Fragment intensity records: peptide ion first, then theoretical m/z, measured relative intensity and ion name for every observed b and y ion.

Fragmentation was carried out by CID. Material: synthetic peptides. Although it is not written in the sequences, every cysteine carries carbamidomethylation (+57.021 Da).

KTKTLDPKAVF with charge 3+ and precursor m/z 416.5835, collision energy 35
166.0863 35 = y1; 230.1499 3 = b2; 265.1547 3 = y2; 281.1734 13 = y5^2; 286.6920 2 = b5^2; 336.1918 18 = y3
338.6869 2 = y6^2; 344.2054 50 = b6^2; 358.2449 2 = b3; 395.2289 28 = y7^2; 456.7793 4 = b8^2; 464.2867 2 = y4
492.2979 5 = b9^2; 509.8002 3 = y9^2; 541.8320 45 = b10^2; 560.3240 30 = y10^2; 561.3395 100 = y5; 572.3766 2 = b5
676.3665 4 = y6; 687.4036 7 = b6; 890.4982 2 = y8

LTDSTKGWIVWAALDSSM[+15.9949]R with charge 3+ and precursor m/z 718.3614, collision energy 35
322.1544 7 = y2; 398.1869 1 = y7^2; 409.1864 20 = y3; 417.1980 1 = b4; 433.7055 3 = y8^2; 496.2184 48 = y4
501.7664 2 = b9^2; 518.2457 6 = b5; 526.7451 29 = y9^2; 551.3006 9 = b10^2; 576.2793 7 = y10^2; 611.2454 100 = y5
632.8214 2 = y11^2; 644.3402 33 = b11^2; 646.3406 7 = b6; 679.8588 90 = b12^2; 703.3621 4 = b7; 724.3294 11 = y6
725.8610 7 = y12^2; 754.3718 2 = y13^2; 771.9194 53 = b14^2; 795.3665 69 = y7; 818.4193 1 = y14^2; 829.4329 55 = b15^2
866.4036 30 = y8; 868.9431 3 = y15^2; 872.9489 41 = b16^2; 889.4414 9 = b8; 912.4591 3 = y16^2; 916.4649 12 = b17^2
969.9725 6 = y17^2; 989.9826 8 = b18^2; 1002.5255 15 = b9; 1052.4829 15 = y9; 1101.5939 33 = b10; 1151.5514 1 = y10
1287.6732 5 = b11; 1358.7103 3 = b12; 1429.7474 3 = b13

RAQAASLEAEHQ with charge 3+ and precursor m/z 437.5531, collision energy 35
147.0764 4 = y1; 214.1242 2 = b4^2; 242.6112 8 = y4^2; 249.6428 13 = b5^2; 284.1353 29 = y2; 293.1588 11 = b6^2
307.1324 10 = y5^2; 349.7008 31 = b7^2; 356.2041 3 = b3; 363.6745 20 = y6^2; 407.1905 31 = y7^2; 413.1779 40 = y3
414.2221 100 = b8^2; 427.2412 15 = b4; 449.7407 29 = b9^2; 484.2150 77 = y4; 498.2783 23 = b5; 514.2620 36 = b10^2
582.7914 37 = b11^2; 585.3104 28 = b6; 613.2576 70 = y5; 698.3944 16 = b7; 726.3417 5 = y6; 813.3737 10 = y7
827.4370 4 = b8

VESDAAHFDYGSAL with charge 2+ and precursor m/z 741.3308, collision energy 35
229.1183 3 = b2; 290.1711 3 = y3; 316.1503 1 = b3; 347.1925 5 = y4; 431.1772 2 = b4; 502.2144 2 = b5
510.2558 14 = y5; 526.2458 1 = y10^2; 568.2382 3 = b10^2; 573.2515 5 = b6; 583.7593 1 = y11^2; 596.7489 6 = b11^2
625.2828 5 = y6; 627.2753 7 = y12^2; 640.2650 37 = b12^2; 675.7835 100 = b13^2; 691.7966 4 = y13^2; 710.3104 23 = b7
772.3512 6 = y7; 857.3788 6 = b8; 909.4101 9 = y8; 972.4058 32 = b9; 980.4472 6 = y9; 1051.4844 7 = y10
1135.4691 30 = b10; 1166.5112 3 = y11; 1192.4906 16 = b11; 1253.5433 15 = y12; 1279.5226 27 = b12; 1350.5597 8 = b13

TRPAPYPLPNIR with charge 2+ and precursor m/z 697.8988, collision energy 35
258.1561 14 = b2; 288.2030 3 = y2; 355.2088 2 = b3; 392.2110 2 = b7^2; 426.2459 3 = b4; 436.7531 2 = y7^2
448.7531 1 = b8^2; 485.2794 6 = y8^2; 497.2794 2 = b9^2; 499.2987 7 = y4; 520.7980 2 = y9^2; 523.2987 2 = b5
554.3009 2 = b10^2; 569.3244 41 = y10^2; 610.8430 2 = b11^2; 612.3828 3 = y5; 647.3749 6 = y11^2; 686.3621 13 = b6
709.4355 23 = y6; 783.4148 2 = b7; 872.4988 3 = y7; 896.4988 24 = b8; 969.5516 27 = y8; 993.5516 2 = b9
1040.5887 3 = y9; 1107.5946 7 = b10; 1137.6415 100 = y10; 1220.6786 12 = b11

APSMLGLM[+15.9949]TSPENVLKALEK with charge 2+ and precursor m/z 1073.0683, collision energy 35
387.1697 4 = b4; 389.2395 13 = y3; 460.2766 30 = y4; 500.2537 17 = b5; 557.2752 9 = b6; 588.3715 30 = y5
664.8746 4 = y12^2; 670.3593 17 = b7; 701.4556 22 = y6; 738.3923 9 = y13^2; 794.9344 9 = y14^2; 800.5240 9 = y7
817.3947 17 = b8; 823.4451 39 = y15^2; 843.4337 9 = b16^2; 878.9523 13 = b17^2; 879.9871 17 = y16^2; 914.5670 22 = y8
918.4423 22 = b9; 935.4943 13 = b18^2; 945.5074 43 = y17^2; 989.0234 61 = y18^2; 1000.0156 43 = b19^2; 1005.4744 35 = b10
1037.5498 22 = y19^2; 1043.6095 17 = y9; 1140.6624 100 = y10; 1227.6943 61 = y11; 1231.5697 9 = b12; 1328.7421 74 = y12
1444.6810 17 = b14; 1475.7775 43 = y13; 1557.7651 13 = b15; 1588.8615 17 = y14; 1645.8829 52 = y15; 1685.8601 13 = b16
1756.8972 9 = b17; 1758.9670 9 = y16; 1869.9813 13 = b18; 1999.0238 4 = b19